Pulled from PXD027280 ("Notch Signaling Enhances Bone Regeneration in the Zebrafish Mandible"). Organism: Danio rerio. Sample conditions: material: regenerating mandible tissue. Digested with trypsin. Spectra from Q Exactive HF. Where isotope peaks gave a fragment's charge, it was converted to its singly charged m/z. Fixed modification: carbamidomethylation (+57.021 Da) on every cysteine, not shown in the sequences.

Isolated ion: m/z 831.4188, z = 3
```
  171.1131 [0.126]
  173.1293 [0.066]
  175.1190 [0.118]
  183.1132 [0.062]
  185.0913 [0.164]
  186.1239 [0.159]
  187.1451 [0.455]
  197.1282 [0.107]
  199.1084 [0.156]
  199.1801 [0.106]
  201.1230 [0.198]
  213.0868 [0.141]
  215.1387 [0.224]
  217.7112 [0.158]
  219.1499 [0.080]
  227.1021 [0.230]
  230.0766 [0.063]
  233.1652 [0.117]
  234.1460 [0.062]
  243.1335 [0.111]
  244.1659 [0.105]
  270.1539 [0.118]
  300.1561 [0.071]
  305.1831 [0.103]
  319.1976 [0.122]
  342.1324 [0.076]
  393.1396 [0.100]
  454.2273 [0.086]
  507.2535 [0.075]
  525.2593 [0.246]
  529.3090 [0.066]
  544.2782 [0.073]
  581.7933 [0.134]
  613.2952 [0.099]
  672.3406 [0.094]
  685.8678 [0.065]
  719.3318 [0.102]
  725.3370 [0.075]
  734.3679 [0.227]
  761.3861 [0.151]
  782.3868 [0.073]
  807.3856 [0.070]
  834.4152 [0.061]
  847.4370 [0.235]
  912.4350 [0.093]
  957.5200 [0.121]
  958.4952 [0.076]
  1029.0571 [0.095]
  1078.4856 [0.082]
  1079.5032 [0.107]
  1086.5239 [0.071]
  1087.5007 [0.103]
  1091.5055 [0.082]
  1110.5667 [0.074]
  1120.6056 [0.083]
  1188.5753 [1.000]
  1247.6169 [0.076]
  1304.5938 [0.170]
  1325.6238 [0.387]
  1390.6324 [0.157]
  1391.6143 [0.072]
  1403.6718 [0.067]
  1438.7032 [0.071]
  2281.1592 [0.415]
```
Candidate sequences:
1. EIQTAFISVLSDPDELSQDVASK | good, 90%
Modified residues: none; Calculated mass: 2491.2330 Da; Neutral mass: 2491.235 Da; Order not shown by the fragments: E1-I2, Q3-L10, S11-D12, D14-E15, S17-V20, S22-K23
Identified fragments:
ion	m/z
a2	215.1387
y2	234.1460
b2	243.1335
y3	305.1831
PDE internal	342.1324
b4-18	454.2273
b5-18	525.2593
b6-18	672.3406
y7	734.3679
y8	847.4370
y9-18	958.4952
y10	1091.5055
y11	1188.5753
y13	1390.6324